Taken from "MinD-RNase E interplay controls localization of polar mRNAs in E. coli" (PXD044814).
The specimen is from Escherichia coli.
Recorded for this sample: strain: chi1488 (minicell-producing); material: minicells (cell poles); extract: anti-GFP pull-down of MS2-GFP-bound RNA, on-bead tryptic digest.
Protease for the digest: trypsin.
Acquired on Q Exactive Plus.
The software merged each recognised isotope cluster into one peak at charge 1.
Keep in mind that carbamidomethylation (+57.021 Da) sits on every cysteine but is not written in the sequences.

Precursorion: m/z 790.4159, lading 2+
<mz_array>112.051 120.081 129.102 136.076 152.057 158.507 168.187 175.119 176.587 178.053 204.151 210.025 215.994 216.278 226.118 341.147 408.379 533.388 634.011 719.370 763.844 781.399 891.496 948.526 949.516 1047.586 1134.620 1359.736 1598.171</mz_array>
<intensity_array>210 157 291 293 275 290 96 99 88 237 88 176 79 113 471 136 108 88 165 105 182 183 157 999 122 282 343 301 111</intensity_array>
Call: YGPQSVGGVVNFVTR
Reliability: fairly confident
Could also be: n/a
Precursor mass error: +1.1 ppm
Share of listed intensity explained: 53%
Backbone bonds with an ion: 6 of 14
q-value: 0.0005
Measured neutral mass: 1578.817 Da
Order taken from the database: Y1-G2, P3-Q4, G8-T14
Ion assignments: 175.12: y1 +R, 891.50: y8, 948.53: y9 +G, 1047.59: y10 +V, 1134.62: y11 +S, 1359.74: y13 +PQ, 781.40: parent-H2O²⁺, 226.12: int PQ, 120.08: imm F, 136.08: imm Y